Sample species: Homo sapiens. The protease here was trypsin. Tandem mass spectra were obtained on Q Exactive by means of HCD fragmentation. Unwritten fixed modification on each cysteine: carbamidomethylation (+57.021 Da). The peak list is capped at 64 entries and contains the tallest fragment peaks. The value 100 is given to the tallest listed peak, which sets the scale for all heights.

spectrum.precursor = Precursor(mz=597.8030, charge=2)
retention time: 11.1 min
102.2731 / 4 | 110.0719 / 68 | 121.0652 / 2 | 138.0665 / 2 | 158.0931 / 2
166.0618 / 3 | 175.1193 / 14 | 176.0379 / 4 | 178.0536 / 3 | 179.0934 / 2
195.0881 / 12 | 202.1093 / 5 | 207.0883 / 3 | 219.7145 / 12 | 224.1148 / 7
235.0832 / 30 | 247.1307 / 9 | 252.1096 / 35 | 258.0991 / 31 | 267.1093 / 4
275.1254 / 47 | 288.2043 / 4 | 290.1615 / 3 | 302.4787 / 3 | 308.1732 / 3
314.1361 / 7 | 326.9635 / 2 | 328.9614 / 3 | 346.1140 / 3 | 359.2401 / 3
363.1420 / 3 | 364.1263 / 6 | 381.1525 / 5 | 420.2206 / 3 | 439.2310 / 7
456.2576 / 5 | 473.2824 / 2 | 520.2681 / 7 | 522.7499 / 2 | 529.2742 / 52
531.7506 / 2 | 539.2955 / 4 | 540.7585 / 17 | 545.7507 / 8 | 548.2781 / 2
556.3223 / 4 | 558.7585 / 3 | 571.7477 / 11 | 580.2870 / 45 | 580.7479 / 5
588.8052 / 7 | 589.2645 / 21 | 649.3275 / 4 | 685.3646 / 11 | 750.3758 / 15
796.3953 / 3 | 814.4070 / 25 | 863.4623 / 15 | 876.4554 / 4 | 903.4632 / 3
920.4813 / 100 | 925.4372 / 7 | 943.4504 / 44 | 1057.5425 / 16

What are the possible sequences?
* HHGLTTQTGSR, firm

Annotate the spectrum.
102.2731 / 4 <?> | 110.0719 / 68 <immonium H> | 121.0652 / 2 <?> | 138.0665 / 2 <?> | 158.0931 / 2 <y1-NH3+>
166.0618 / 3 <?> | 175.1193 / 14 <y1+> | 176.0379 / 4 <?> | 178.0536 / 3 <?> | 179.0934 / 2 <?>
195.0881 / 12 <int(HG)> | 202.1093 / 5 <?> | 207.0883 / 3 <?> | 219.7145 / 12 <?> | 224.1148 / 7 <?>
235.0832 / 30 <?> | 247.1307 / 9 <a2+> | 252.1096 / 35 <?> | 258.0991 / 31 <?> | 267.1093 / 4 <?>
275.1254 / 47 <b2+> | 288.2043 / 4 <?> | 290.1615 / 3 <?> | 302.4787 / 3 <?> | 308.1732 / 3 <int(HGL)>
314.1361 / 7 <b3-H2O+> | 326.9635 / 2 <?> | 328.9614 / 3 <?> | 346.1140 / 3 <?> | 359.2401 / 3 <?>
363.1420 / 3 <?> | 364.1263 / 6 <?> | 381.1525 / 5 <?> | 420.2206 / 3 <y4+> | 439.2310 / 7 <?>
456.2576 / 5 <?> | 473.2824 / 2 <?> | 520.2681 / 7 <y10-H2O++> | 522.7499 / 2 <?> | 529.2742 / 52 <y10++>
531.7506 / 2 <?> | 539.2955 / 4 <?> | 540.7585 / 17 <?> | 545.7507 / 8 <?> | 548.2781 / 2 <y5+>
556.3223 / 4 <?> | 558.7585 / 3 <?> | 571.7477 / 11 <?> | 580.2870 / 45 <?> | 580.7479 / 5 <?>
588.8052 / 7 <?> | 589.2645 / 21 <?> | 649.3275 / 4 <y6+> | 685.3646 / 11 <?> | 750.3758 / 15 <y7+>
796.3953 / 3 <?> | 814.4070 / 25 <?> | 863.4623 / 15 <y8+> | 876.4554 / 4 <?> | 903.4632 / 3 <y9-NH3+>
920.4813 / 100 <y9+> | 925.4372 / 7 <?> | 943.4504 / 44 <?> | 1057.5425 / 16 <y10+>

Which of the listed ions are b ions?
b2.

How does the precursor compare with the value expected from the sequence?
Calculated m/z: 597.8023; error: +1.1 ppm.